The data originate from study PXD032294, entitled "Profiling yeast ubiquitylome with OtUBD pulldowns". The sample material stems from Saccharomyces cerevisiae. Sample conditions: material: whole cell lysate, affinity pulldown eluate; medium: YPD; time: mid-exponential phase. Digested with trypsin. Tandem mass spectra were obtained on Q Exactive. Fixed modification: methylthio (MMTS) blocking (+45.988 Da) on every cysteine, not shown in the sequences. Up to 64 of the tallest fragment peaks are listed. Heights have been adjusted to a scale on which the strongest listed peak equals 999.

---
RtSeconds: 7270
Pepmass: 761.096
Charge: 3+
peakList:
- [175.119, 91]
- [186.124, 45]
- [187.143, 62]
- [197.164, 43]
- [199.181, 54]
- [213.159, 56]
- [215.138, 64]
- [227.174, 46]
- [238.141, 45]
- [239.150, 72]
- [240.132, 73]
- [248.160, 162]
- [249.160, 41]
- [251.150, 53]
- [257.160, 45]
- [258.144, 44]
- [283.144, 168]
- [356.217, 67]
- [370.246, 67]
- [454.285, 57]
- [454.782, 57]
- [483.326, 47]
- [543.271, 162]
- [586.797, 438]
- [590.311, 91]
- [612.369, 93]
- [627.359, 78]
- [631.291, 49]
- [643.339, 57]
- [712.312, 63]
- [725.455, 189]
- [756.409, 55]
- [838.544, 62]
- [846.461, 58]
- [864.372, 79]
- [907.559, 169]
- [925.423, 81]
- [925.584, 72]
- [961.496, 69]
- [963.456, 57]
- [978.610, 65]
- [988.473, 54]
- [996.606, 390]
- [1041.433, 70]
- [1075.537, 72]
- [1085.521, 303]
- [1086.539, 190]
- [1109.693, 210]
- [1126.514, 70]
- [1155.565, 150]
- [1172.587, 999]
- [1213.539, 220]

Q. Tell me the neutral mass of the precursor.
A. Multiplying (m/z − 1.00728) by 3 gives a neutral mass of 2280.266 Da.

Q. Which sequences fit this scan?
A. KQILEILSALPNDQKENVTK
Match probability: 0.99

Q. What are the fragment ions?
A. internal IL-CO (199.181); internal IL (227.174); b2-H2O (239.150); b2-NH3 (240.132); y2 (248.160); b2 (257.160); internal KE (258.144); internal ILE (356.217); b3 (370.246); b8-H2O^2 (454.285); b8-NH3^2 (454.782); b4 (483.326); y10^2 (586.797); y5 (590.311); b5 (612.369); y11^2 (643.339); b6 (725.455); b7 (838.544); y7 (846.461); b8-H2O (907.559); y8 (961.496); b9 (996.606); y9 (1075.537); b10 (1109.693); y10-NH3 (1155.565); y10 (1172.587)

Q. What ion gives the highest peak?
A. The peak at m/z 1172.587 is y10: the last 10 residues (PNDQKENVTK), charge 1+.

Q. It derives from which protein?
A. Vacuolar-sorting protein BRO1 (BRO1, P48582), residues 467 to 486.

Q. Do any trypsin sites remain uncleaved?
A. The missed-cleavage count is 2, with no cut after K1 and K15.

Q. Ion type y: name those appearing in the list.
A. y2, y5, y7, y8, y9, y10 and y11.